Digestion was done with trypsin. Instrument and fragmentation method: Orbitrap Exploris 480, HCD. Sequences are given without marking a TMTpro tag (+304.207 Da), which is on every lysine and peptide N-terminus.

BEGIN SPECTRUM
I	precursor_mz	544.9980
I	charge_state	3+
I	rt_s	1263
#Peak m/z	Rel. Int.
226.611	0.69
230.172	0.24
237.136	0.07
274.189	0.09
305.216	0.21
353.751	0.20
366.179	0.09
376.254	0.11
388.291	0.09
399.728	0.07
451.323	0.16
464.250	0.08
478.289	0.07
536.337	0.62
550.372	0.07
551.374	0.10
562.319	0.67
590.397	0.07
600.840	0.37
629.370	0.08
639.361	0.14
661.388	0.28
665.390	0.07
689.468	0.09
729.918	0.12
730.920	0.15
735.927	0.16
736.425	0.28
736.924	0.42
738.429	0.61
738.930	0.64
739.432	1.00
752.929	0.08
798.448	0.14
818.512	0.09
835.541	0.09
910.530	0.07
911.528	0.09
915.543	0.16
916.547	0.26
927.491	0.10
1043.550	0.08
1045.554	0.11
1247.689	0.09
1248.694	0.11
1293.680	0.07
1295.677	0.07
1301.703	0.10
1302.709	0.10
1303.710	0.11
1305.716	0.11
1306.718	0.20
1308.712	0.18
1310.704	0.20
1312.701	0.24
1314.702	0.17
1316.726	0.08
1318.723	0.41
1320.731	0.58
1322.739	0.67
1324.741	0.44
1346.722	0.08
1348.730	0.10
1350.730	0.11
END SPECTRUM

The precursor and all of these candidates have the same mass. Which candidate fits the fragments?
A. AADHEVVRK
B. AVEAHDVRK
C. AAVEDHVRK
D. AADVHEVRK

D, namely AADVHEVRK.

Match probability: 0.99
Interpreted peaks: 305.22 is intact tag; 353.75 is y3(2+); 366.18 is internal-VHE; 376.25 is b1; 399.73 is b5(2+); 451.32 is y1; 464.25 is b6(2+); 478.29 is y5-17(2+); 536.34 is y6(2+); 562.32 is b3; 590.40 is y2-17; 629.37 is y8(2+); 661.39 is b4; 689.47 is y3-17; 798.45 is b5; 818.51 is y4-17; 835.54 is y4; 927.49 is b6